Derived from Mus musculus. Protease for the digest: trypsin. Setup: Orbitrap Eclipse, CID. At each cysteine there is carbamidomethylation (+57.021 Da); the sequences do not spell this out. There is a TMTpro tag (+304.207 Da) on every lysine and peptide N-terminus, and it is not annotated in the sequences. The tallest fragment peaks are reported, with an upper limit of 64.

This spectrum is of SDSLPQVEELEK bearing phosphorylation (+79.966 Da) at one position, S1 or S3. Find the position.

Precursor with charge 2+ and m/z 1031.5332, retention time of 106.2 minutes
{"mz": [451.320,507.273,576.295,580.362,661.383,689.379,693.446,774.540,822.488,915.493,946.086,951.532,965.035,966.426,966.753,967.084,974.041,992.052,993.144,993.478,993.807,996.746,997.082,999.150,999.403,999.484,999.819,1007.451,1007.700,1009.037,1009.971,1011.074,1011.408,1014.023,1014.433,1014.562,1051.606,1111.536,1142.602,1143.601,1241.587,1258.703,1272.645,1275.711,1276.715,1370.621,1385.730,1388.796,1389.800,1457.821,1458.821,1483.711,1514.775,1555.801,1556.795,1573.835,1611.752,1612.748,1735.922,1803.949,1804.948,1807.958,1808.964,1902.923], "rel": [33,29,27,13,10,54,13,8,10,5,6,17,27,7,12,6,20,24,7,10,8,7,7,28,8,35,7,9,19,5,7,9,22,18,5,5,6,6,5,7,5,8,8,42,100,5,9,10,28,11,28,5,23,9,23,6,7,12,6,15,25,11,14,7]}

There is a fit between b2 at 507.273 and y10 at 1555.801 and S3, and none between b2 at 507.273 and y10 at 1555.801 and S1. With the modification at S3, the peptide reads SDS(ph)LPQVEELEK.

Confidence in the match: 0.99
Peaks accounted for: y1 (451.32) | b2 (507.27) | b3-H3PO4 (576.30) | y2 (580.36) | b4-H3PO4 (689.38) | y3 (693.45) | y4 (822.49) | y5 (951.53) | b7 (1111.54) | b8-H3PO4 (1142.60) | y8 (1275.71) | y9 (1388.80) | y10-H3PO4 (1457.82) | y10 (1555.80) | b11 (1611.75) | b11 M+1 (1612.75)